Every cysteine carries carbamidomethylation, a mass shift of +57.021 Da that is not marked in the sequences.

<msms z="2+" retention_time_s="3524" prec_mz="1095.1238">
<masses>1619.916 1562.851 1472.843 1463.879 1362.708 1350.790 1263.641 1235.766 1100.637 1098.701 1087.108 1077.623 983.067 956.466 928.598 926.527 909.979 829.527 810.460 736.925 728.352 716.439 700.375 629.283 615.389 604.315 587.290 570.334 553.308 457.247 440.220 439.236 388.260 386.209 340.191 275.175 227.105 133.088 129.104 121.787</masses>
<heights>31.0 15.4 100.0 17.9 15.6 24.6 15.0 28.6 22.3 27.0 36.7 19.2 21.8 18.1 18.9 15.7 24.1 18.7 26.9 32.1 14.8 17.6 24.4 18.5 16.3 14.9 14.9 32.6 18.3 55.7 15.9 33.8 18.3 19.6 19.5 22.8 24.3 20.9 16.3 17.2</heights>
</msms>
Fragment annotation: [(275.175, "y3 +AGK"), (388.260, "y4 +I"), (1077.623, "y11"), (1472.843, "y15"), (736.925, "y15(2+)"), (1619.916, "y16 +F"), (810.460, "y16(2+)"), (386.209, "b4"), (457.247, "b5 +A"), (570.334, "b6 +I"), (129.104, "y1-H2O"), (439.236, "b5-H2O"), (440.220, "b5-NH3"), (553.308, "b6-NH3"), (700.375, "b7-NH3"), (340.191, "int PLE")]
Leading candidate: ALNSAIFPGIQGGPLEHVIAGK, strong
Elemental formula: C100H161N27O28
Monoisotopic mass: 2188.2004 Da
Share of listed intensity explained: 50%
Backbone bonds with an ion: 7 of 21
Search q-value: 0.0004
Neutral mass: 2188.233 Da
Residues the ladder does not order: A1-S4, P8-Q11, G12-V18, A20-K22

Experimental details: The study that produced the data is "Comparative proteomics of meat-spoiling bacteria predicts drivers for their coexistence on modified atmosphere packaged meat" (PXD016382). Sample conditions: material: bacterial cells; medium: meat simulation medium; time: exponential growth phase. For digestion, trypsin was used. Run on Q Exactive HF-X, fragmented with HCD.